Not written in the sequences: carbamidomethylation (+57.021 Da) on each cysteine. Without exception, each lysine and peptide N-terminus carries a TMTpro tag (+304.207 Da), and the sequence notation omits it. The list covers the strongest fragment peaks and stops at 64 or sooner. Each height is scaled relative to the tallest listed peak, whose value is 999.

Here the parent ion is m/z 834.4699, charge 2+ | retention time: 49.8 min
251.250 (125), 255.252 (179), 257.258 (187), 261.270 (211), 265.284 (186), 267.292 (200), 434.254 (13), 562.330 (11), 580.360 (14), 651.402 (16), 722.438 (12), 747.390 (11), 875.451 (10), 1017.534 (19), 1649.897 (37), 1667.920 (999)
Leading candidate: EQANQAAAEK (very likely, 90%)
Modified residues: only the fixed ones; Elemental formula: C58[13C]14H120N16[15N]4O24; Calculated mass: 1666.9135 Da; Error: +7.0 ppm; Intensity explained: 49%; Bonds covered: 6 of 9; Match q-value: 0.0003; Stretches of unproven order: Q2-N4, E9-K10
Ions assigned: 580.360 y2+; 651.402 y3+; 722.438 y4+; 434.254 b1+; 747.390 b4+; 875.451 b5+; 1017.534 b7+; 1667.920 prec+

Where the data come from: This sample is of Cricetulus griseus origin. Sample conditions: run type: fraction series; strain: CHO-K1 GS; material: cells; extract: tryptic peptides, high pH reversed-phase fraction; fraction: fraction 1. Enzyme used for proteolysis: trypsin. Source instrument: timsTOF Pro.